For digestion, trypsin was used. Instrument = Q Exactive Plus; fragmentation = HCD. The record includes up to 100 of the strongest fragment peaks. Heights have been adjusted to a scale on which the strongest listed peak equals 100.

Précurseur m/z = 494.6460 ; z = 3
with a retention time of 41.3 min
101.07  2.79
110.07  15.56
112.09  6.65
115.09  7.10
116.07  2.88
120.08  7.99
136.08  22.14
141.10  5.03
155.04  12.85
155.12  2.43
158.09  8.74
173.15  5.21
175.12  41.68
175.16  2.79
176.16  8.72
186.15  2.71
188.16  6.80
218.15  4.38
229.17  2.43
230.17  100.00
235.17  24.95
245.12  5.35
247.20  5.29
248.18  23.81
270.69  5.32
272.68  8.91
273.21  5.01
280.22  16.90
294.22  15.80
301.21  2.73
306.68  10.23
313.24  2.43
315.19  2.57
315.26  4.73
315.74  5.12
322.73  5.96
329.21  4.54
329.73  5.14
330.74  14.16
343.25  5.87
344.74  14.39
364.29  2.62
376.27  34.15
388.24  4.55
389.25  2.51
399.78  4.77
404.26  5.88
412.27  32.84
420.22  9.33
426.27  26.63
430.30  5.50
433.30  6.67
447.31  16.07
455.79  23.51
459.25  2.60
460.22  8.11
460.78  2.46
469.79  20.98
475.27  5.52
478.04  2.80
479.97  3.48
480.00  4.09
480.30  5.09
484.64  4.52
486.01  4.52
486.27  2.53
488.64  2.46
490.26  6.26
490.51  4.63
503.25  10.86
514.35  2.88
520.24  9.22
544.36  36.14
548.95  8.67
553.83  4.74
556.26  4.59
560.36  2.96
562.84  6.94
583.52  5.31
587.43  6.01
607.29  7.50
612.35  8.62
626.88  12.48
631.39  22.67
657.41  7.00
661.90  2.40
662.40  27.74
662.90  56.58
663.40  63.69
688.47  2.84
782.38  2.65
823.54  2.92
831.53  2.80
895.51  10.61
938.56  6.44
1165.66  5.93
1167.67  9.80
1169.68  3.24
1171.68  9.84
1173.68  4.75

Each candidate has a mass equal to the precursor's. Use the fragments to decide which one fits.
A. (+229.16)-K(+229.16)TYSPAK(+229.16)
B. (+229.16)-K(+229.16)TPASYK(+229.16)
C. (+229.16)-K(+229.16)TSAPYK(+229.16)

Option A: (+229.16)-K(+229.16)TYSPAK(+229.16). Ion types: b and y; matched: 14 for A, 7 for B and 7 for C.

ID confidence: 0.99
Annotated peaks:
* 376.27 = y1
* 447.31 = y2
* 544.36 = y3
* 272.68 = y3++
* 631.39 = y4
* 895.51 = y6
* 587.43 = b1
* 294.22 = b1++
* 688.47 = b2
* 344.74 = b2++
* 426.27 = b3++
* 938.56 = b4
* 469.79 = b4++
* 553.83 = b6++
* 460.78 = b4-H2O++
* 823.54 = a3
* 488.64 = precursor-H2O+++
* 136.08 = Imm-Y
* 230.17 = intact tag